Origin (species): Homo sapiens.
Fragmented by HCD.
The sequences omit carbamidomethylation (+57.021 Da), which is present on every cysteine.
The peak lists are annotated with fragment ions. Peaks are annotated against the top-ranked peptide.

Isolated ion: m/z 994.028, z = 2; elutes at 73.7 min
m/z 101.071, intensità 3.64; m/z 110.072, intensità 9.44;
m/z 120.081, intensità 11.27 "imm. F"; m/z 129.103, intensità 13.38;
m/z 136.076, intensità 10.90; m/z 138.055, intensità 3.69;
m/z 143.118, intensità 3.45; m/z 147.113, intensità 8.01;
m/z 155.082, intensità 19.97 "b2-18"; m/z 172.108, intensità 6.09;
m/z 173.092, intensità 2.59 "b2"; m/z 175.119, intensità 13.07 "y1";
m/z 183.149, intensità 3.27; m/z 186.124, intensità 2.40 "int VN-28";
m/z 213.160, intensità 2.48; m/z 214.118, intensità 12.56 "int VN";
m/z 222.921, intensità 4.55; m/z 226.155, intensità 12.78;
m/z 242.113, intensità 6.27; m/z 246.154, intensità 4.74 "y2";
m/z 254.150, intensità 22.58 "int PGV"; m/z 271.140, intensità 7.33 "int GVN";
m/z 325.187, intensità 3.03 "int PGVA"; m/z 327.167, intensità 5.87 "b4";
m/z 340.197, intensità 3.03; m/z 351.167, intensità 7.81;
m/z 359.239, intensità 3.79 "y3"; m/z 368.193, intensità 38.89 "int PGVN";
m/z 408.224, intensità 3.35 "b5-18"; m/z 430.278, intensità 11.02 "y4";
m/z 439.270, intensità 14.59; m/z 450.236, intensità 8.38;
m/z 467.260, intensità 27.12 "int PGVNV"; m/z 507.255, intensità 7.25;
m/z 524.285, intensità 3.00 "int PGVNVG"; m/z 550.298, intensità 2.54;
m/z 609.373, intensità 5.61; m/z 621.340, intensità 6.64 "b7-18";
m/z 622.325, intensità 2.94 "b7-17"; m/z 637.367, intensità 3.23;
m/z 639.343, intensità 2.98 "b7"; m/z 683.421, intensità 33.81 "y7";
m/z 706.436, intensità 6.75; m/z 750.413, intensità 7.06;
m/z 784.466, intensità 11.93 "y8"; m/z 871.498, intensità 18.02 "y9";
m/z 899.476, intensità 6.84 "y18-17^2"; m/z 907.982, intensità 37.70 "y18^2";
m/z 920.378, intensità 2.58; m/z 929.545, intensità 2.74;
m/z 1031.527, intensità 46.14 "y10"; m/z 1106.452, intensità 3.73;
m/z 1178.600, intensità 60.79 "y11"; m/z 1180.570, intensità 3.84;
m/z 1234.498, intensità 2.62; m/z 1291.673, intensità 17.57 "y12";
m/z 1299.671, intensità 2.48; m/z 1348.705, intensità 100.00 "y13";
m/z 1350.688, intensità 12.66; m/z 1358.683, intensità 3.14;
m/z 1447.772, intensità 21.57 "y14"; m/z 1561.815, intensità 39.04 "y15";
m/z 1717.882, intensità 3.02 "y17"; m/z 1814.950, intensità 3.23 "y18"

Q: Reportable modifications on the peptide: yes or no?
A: No.

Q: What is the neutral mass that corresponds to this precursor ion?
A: 1986.041 Da [(m/z − 1.00728) × 2].

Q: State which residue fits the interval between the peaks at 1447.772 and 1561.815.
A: The observed gap, 114.043, agrees with the residue mass of asparagine (N), 114.043.

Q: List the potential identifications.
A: ATPGVNVGLFCSTPGVALAR
Confidence: confident, 99%

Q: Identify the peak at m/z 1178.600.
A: Ion: y11. m/z: 1178.600. Corresponds to the last 11 residues (FCSTPGVALAR), charge 1+.

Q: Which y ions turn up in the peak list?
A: y1, y2, y3, y4, y7, y8, y9, y10, y11, y12, y13, y14, y15, y17 and y18.